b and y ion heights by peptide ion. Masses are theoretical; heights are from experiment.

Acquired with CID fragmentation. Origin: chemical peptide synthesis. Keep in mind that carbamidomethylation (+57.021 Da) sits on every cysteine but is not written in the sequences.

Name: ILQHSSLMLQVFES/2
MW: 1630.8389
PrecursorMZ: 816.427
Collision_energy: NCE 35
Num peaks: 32
235.092 1 y2
355.234 1 b3
382.161 13 y3
390.224 1 b7^2
481.229 10 y4
492.293 1 b4
512.286 2 b9^2
576.316 10 b10^2
579.325 2 b5
609.288 29 y5
625.850 37 b11^2
639.313 1 y11^2
666.357 3 b6
699.384 28 b12^2
703.343 6 y12^2
722.372 17 y6
759.885 2 y13^2
763.905 100 b13^2
779.441 15 b7
853.412 7 y7
910.482 33 b8
966.496 3 y8
1023.566 61 b9
1053.529 1 y9
1140.561 1 y10
1151.624 53 b10
1250.693 82 b11
1277.620 1 y11
1397.761 22 b12
1405.678 1 y12
1518.762 1 y13
1526.804 1 b13

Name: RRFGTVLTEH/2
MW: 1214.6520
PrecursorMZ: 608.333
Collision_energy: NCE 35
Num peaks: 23
285.119 4 y2
309.677 1 b5^2
313.210 2 b2
350.187 1 y6^2
359.211 1 b6^2
386.167 6 y3
415.753 5 b7^2
452.232 2 y8^2
460.278 1 b3
466.277 10 b8^2
499.251 9 y4
517.299 15 b4
530.799 100 b9^2
598.320 3 y5
618.347 1 b5
699.367 1 y6
717.415 4 b6
756.389 3 y7
830.500 3 b7
903.457 3 y8
931.547 8 b8
1059.558 16 y9
1060.590 17 b9

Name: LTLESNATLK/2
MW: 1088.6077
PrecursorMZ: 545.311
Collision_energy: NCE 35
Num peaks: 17
215.139 20 b2
260.197 2 y2
317.182 1 y6^2
328.223 2 b3
361.245 6 y3
432.282 5 y4
438.245 42 y8^2
457.266 14 b4
488.769 11 y9^2
633.357 42 y6
658.341 2 b6
729.378 2 b7
762.399 43 y7
830.425 3 b8
875.483 100 y8
943.509 3 b9
976.531 8 y9

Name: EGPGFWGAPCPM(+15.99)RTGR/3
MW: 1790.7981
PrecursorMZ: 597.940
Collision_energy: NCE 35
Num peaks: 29
175.119 1 y1
187.071 1 b2
232.140 1 y2
245.148 1 y4^2
284.124 1 b3
318.666 1 y5^2
333.188 1 y3
341.146 2 b4
367.192 3 y6^2
447.208 7 y7^2
488.214 5 b5
489.289 3 y4
495.734 22 y8^2
531.253 11 y9^2
559.763 56 y10^2
636.325 2 y5
652.803 100 y11^2
674.293 3 b6
726.337 11 y12^2
730.316 2 b13^2
731.315 2 b7
733.377 2 y6
754.848 6 y13^2
803.374 11 y14^2
809.350 2 b15^2
831.885 6 y15^2
893.408 3 y7
899.405 1 b9
990.461 1 y8

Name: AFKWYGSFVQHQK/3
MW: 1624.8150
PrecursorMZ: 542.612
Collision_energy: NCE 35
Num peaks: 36
174.108 1 b3^2
219.113 6 b2
267.147 1 b4^2
270.648 2 y4^2
275.171 11 y2
320.182 8 y5^2
347.208 3 b3
377.190 3 b6^2
393.716 15 y6^2
412.230 17 y3
420.706 2 b7^2
437.233 9 y7^2
465.743 10 y8^2
494.240 6 b8^2
533.287 33 b4
540.289 1 y4
543.774 1 b9^2
547.275 2 y9^2
607.803 1 b10^2
639.357 27 y5
640.315 100 y10^2
676.333 14 b11^2
696.350 9 b5
704.362 96 y11^2
740.362 17 b12^2
753.372 3 b6
777.896 7 y12^2
786.426 11 y6
840.404 10 b7
873.458 3 y7
930.479 6 y8
987.472 12 b8
1086.541 3 b9
1093.542 1 y9
1214.599 1 b10
1279.622 1 y10

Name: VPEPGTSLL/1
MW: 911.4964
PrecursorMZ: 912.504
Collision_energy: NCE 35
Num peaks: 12
326.171 1 b3
332.218 1 y3
423.224 1 b4
433.266 1 y4
480.245 1 b5
490.287 1 y5
581.293 4 b6
587.340 100 y6
668.325 6 b7
716.383 3 y7
781.409 18 b8
813.435 11 y8

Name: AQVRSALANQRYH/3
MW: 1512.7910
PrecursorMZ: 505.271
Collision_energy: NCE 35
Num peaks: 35
156.077 10 y1
160.074 1 y2^2
200.103 3 b2
228.140 1 b4^2
238.124 1 y3^2
302.154 3 y4^2
307.174 2 b6^2
319.140 5 y2
359.175 14 y5^2
363.716 5 b7^2
394.694 16 y6^2
399.235 4 b8^2
451.236 4 y7^2
455.272 3 b4
456.257 5 b9^2
475.241 10 y3
486.754 5 y8^2
520.286 2 b10^2
530.270 1 y9^2
542.305 2 b5
598.336 30 b11^2
603.300 14 y4
608.321 4 y10^2
613.342 17 b6
657.855 24 y11^2
679.868 100 b12^2
717.343 28 y5
721.884 2 y12^2
726.426 23 b7
788.380 11 y6
797.463 17 b8
901.464 1 y7
911.506 2 b9
1039.564 1 b10
1059.533 1 y9

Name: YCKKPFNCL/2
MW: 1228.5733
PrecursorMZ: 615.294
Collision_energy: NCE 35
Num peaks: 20
292.133 23 y2
324.101 59 b2
339.176 5 b5^2
406.175 10 y3
412.710 9 b6^2
452.196 17 b3
453.747 14 y7^2
469.731 17 b7^2
533.762 59 y8^2
549.747 54 b8^2
553.244 20 y4
580.291 53 b4
650.297 82 y5
677.344 3 b5
778.392 70 y6
824.412 16 b6
906.487 100 y7
938.455 27 b7
1066.517 4 y8
1098.486 1 b8

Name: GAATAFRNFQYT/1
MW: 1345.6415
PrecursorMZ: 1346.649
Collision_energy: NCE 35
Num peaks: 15
372.188 1 b5
519.256 3 b6
558.256 1 y4
672.299 1 y5
675.357 28 b7
789.400 11 b8
828.400 7 y6
936.469 13 b9
975.468 6 y7
1046.505 17 y8
1064.527 33 b10
1147.553 10 y9
1218.590 8 y10
1227.591 100 b11
1289.627 4 y11

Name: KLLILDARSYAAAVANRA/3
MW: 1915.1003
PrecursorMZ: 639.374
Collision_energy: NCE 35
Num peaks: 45
242.186 2 b2
246.156 1 y2
265.656 1 y5^2
291.223 1 b5^2
301.174 1 y6^2
336.693 1 y7^2
355.270 3 b3
360.199 2 y3
372.212 1 y8^2
384.255 1 b7^2
431.236 9 y4
462.305 1 b8^2
468.354 6 b4
497.259 1 y10^2
530.305 8 y5
575.310 5 y11^2
581.438 5 b5
587.353 6 b10^2
601.342 12 y6
610.828 78 y12^2
622.872 11 b11^2
658.390 5 b12^2
668.342 18 y13^2
672.379 6 y7
693.909 12 b13^2
696.465 29 b6
724.884 38 y14^2
743.416 10 y8
743.443 10 b14^2
767.503 1 b7
778.962 4 b15^2
781.426 33 y15^2
837.968 97 y16^2
894.510 100 y17^2
906.479 2 y9
914.034 5 b17^2
923.604 1 b8
993.511 3 y10
1010.636 1 b9
1149.612 1 y11
1173.699 1 b10
1244.736 1 b11
1315.773 1 b12
1386.810 1 b13
1485.879 1 b14

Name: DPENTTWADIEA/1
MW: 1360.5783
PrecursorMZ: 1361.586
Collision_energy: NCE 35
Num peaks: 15
456.173 1 b4
518.246 1 y5
557.220 3 b5
658.268 4 b6
704.325 4 y6
805.373 2 y7
844.347 25 b7
906.420 1 y8
915.384 31 b8
1020.463 2 y9
1030.411 28 b9
1143.495 100 b10
1149.506 1 y10
1246.559 1 y11
1272.538 68 b11

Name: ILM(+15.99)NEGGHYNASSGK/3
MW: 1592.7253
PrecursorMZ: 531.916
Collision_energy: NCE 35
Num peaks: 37
189.603 1 y4^2
204.134 1 y2
225.121 1 y5^2
227.175 6 b2
282.143 1 y6^2
291.166 1 y3
363.674 1 y7^2
374.211 2 b3
378.198 1 y4
432.204 1 y8^2
434.703 1 b8^2
449.235 1 y5
460.715 1 y9^2
488.254 1 b4
489.225 9 y10^2
516.234 1 b9^2
553.747 2 y11^2
563.278 1 y6
573.256 1 b10^2
608.774 1 b11^2
617.296 1 b5
652.290 7 b12^2
674.318 1 b6
684.286 100 y13^2
724.317 1 b14^2
726.342 2 y7
740.828 19 y14^2
863.401 1 y8
868.398 1 b8
920.422 1 y9
977.444 1 y10
1031.462 1 b9
1106.486 1 y11
1145.504 1 b10
1216.542 1 b11
1220.529 1 y12
1303.574 1 b12